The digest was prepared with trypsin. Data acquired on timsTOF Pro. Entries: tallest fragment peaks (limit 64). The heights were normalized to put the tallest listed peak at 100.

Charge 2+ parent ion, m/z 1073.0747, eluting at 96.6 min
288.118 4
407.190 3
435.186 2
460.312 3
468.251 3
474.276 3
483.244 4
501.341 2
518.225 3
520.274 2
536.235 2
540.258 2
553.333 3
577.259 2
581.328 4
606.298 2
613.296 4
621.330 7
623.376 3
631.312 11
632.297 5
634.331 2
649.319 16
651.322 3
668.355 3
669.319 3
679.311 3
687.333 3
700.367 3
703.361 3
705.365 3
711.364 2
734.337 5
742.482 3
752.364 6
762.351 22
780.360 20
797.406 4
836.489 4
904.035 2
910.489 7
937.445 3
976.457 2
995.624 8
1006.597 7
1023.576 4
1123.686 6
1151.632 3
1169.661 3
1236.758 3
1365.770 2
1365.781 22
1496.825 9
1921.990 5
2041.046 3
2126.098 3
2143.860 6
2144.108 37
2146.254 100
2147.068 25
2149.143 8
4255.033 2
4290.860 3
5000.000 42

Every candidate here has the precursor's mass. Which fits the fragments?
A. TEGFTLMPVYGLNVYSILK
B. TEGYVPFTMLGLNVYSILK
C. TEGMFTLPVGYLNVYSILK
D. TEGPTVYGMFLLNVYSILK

A, i.e. TEGFTLMPVYGLNVYSILK. The counts of b and y ions that match are 12 for A, 5 for B, 7 for C and 4 for D.

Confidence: secure
Matched peaks: 288.118 (b3) | 407.190 (a4) | 435.186 (b4) | 460.312 (y4) | 518.225 (b5-H2O) | 536.235 (b5) | 623.376 (y5) | 631.312 (b6-H2O) | 649.319 (b6) | 752.364 (a7) | 762.351 (b7-H2O) | 780.360 (b7) | 836.489 (y7) | 1006.597 (y9) | 1169.661 (y10) | 1365.781 (y12) | 1496.825 (y13)